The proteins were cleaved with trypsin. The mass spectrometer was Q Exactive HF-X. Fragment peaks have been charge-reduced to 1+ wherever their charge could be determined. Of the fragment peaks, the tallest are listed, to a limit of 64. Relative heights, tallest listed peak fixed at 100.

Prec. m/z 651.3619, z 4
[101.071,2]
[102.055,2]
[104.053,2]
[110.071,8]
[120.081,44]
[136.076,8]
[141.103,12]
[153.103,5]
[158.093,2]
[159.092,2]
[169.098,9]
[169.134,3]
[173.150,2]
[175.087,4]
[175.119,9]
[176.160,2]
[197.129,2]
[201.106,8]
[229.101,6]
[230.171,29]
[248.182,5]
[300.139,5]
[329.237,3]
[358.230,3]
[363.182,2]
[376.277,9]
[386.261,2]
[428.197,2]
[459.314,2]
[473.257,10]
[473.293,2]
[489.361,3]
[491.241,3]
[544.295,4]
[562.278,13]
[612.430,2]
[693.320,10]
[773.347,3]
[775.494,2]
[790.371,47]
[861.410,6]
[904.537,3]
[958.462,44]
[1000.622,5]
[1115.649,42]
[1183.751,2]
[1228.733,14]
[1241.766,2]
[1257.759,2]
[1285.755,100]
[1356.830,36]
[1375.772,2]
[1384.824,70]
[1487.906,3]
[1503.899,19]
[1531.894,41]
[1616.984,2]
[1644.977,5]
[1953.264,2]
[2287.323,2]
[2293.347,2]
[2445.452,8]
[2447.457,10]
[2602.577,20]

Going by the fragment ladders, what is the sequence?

The neutral mass is 2601.418 Da for the 4+ precursor at m/z 651.3619.

Stepping through the y ions from the C-terminus, beginning from water plus a proton (19.018):
y1 175.119: +156.101 = R
y3 363.182: +188.063 = a gap that may be G + M, or S + T (this step gives no order)
y4 491.241: +128.059 = Q
y5 562.278: +71.037 = A
y6 693.320: +131.042 = M
y7 790.371: +97.051 = P
y8 861.410: +71.039 = A
y9 958.462: +97.052 = P
The whole peptide (MH+) lies 1643.96 above the last y ion, matching a gap, not read here

The b ions, taken from the N-terminus, build up from a proton (1.007):
b1 358.230: +357.223 = Q with the terminal +229.16
b2 473.257: +115.027 = D
b3 544.295: +71.038 = A
b5 1000.622: +456.327 = a gap that may be K(+229.16) + V (this step gives no order)
b6 1115.649: +115.027 = D
b7 1228.733: +113.084 = L/I
b8 1285.755: +57.022 = G
b9 1384.824: +99.069 = V
b10 1531.894: +147.070 = F
b11 1644.977: +113.083 = L/I

Partial sequence: (+229.16)-QDA[456.327]DLGVFLPAPMAQ[188.063]R. Read L as L or I.

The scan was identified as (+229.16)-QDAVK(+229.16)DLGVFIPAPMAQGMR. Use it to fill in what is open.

VK(+229.16) weighs 456.326, for the gap of 456.327.
GM weighs 188.062, for the gap of 188.063.
The whole peptide comes to 2601.418 Da, against 2601.418 measured.

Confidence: 99%
Annotation:
175.119 y_1
363.182 y_3
491.241 y_4
562.278 y_5
693.320 y_6
790.371 y_7
861.410 y_8
958.462 y_9
358.230 b_1
473.257 b_2
544.295 b_3
1000.622 b_5
1115.649 b_6
1228.733 b_7
1285.755 b_8
1384.824 b_9
1531.894 b_10
1644.977 b_11
158.093 y_1-NH3
773.347 y_7-NH3
1257.759 a_8
1356.830 a_9
1503.899 a_10
1616.984 a_11
141.103 int PA-CO
169.098 int PA
201.106 int PM-CO
229.101 int PM
300.139 int APM
428.197 int PMAQ
473.293 int K(+229.16)D
101.071 imm(Q)
104.053 imm(M)
120.081 imm(F)
230.171 intact tag